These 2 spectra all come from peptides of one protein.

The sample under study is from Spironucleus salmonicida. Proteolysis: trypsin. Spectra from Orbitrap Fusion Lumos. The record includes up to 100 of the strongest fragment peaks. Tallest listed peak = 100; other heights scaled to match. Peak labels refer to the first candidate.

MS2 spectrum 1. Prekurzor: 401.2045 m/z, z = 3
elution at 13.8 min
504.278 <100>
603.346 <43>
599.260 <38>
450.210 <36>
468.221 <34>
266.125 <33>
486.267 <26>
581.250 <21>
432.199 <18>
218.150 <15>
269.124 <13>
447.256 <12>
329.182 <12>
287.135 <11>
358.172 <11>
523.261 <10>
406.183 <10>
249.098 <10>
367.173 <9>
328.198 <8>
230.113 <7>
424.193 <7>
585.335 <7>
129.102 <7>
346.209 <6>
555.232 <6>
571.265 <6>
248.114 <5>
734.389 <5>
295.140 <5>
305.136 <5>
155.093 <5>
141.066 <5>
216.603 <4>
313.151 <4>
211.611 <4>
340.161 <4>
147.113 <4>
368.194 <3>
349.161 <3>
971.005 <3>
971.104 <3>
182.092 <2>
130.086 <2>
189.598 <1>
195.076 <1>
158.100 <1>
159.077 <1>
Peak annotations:
| m/z | ion |
|---|---|
| 147.113 | y1 |
| 218.150 | y2 |
| 346.209 | y3 |
| 447.256 | y4 |
| 504.278 | y5 |
| 603.346 | y6 |
| 734.389 | y7 |
| 266.125 | b2 |
| 367.173 | b3 |
| 468.221 | b4 |
| 599.260 | b5 |
| 129.102 | y1-H2O |
| 130.086 | y1-NH3 |
| 328.198 | y3-H2O |
| 329.182 | y3-NH3 |
| 486.267 | y5-H2O |
| 585.335 | y6-H2O |
| 248.114 | b2-H2O |
| 249.098 | b2-NH3 |
| 349.161 | b3-H2O |
| 450.210 | b4-H2O |
| 581.250 | b5-H2O |
| 571.265 | a5 |
| 141.066 | int. GT-H2O |
| 159.077 | int. GT |
| 230.113 | int. QT |
| 269.124 | int. GTQ-H2O |
| 287.135 | int. GTQ |
| 358.172 | int. GTQA |
Best candidate: HQTTMVGTQAK, almost certain

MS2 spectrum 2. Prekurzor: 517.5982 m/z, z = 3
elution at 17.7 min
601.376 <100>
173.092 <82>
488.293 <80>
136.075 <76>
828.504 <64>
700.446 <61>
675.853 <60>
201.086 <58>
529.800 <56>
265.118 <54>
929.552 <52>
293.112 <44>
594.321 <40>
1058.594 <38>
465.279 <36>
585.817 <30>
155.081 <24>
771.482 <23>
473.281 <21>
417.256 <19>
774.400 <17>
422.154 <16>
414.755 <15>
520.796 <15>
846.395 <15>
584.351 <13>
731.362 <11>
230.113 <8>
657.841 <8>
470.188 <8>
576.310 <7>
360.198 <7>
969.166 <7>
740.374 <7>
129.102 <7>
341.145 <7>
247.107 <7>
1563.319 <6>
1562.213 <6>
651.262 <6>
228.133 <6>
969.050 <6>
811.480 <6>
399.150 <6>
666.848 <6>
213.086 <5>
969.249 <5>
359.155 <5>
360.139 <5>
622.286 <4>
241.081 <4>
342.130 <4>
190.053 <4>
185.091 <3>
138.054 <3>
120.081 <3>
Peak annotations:
| m/z | ion |
|---|---|
| 417.256 | y3 |
| 488.293 | y4 |
| 601.376 | y5 |
| 700.446 | y6 |
| 771.482 | y7 |
| 828.504 | y8 |
| 414.755 | y8 2+ |
| 929.552 | y9 |
| 465.279 | y9 2+ |
| 1058.594 | y10 |
| 529.800 | y10 2+ |
| 594.321 | y11 2+ |
| 675.853 | y12 2+ |
| 740.374 | y13 2+ |
| 201.086 | b2 |
| 129.102 | y1-H2O |
| 584.351 | y5-NH3 |
| 811.480 | y8-NH3 |
| 520.796 | y10-H2O 2+ |
| 666.848 | y12-H2O 2+ |
| 731.362 | y13-H2O 2+ |
| 173.092 | a2 |
| 228.133 | int. GAV |
| 230.113 | int. TGA |
| 265.118 | int. EY-CO |
| 293.112 | int. EY |
| 342.130 | int. EET-H2O |
| 359.155 | int. ETGA |
| 360.139 | int. EET |
| 422.154 | int. EYE |
| 136.075 | imm. Y |
Best candidate: AEYEETGAVIANRK, almost certain

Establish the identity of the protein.
Actin (SS50377_15845, V6LIA4).

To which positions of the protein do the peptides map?
HQTTMVGTQAK (41-51), AEYEETGAVIANRK (361-374).

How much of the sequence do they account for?
25 out of 376 residues (7%).